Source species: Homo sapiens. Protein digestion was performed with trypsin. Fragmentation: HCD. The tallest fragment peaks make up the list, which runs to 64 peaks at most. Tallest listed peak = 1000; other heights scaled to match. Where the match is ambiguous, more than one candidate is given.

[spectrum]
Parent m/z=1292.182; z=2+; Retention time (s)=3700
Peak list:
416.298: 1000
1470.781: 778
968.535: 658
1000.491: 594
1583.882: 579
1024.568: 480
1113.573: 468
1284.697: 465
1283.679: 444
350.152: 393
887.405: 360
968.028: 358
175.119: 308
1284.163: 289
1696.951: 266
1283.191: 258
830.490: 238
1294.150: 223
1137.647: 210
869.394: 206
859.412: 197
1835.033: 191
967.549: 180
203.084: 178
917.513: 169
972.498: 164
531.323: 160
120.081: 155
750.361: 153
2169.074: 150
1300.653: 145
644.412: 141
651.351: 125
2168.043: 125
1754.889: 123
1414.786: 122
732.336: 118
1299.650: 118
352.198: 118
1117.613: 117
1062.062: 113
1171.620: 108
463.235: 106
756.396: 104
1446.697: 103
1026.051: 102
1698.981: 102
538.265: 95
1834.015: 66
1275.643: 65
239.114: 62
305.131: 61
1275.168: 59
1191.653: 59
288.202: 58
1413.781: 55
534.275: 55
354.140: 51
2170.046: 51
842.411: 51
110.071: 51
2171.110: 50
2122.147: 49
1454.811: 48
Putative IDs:
* AMFLADTHLLGEFLGHWLDKLR, firm
Chemical formula: C121H183N31O30S
Share of listed intensity explained: 82%
Bonds covered: 20 of 21
Organism: Homo sapiens
Observed mass: 2582.349 Da
Stretches of unproven order: A1-M2
Fragment matches: [(110.071, "imm H"), (120.081, "imm F"), (175.119, "y1"), (203.084, "b2"), (239.114, "TH internal"), (288.202, "y2"), (350.152, "b3"), (352.198, "THL internal"), (354.140, "DTH internal"), (416.298, "y3"), (463.235, "b4"), (531.323, "y4"), (534.275, "b5"), (644.412, "y5"), (732.336, "b7-H2O"), (750.361, "b7"), (830.490, "y6"), (859.412, "a8"), (869.394, "b8-H2O"), (887.405, "b8"), (917.513, "y15^2+"), (967.549, "y7"), (968.028, "y16^2+"), (968.535, "y16^2+ iso1"), (972.498, "a9"), (1000.491, "b9"), (1024.568, "y8"), (1113.573, "b10"), (1117.613, "y19^2+"), (1137.647, "y9"), (1283.191, "precursor-H2O^2+"), (1283.679, "precursor-NH3^2+"), (1284.697, "y10"), (1299.650, "b12"), (1300.653, "b12 iso1"), (1413.781, "y11"), (1446.697, "b13"), (1470.781, "y12"), (1583.882, "y13"), (1696.951, "y14"), (1834.015, "y15"), (2168.043, "b19")]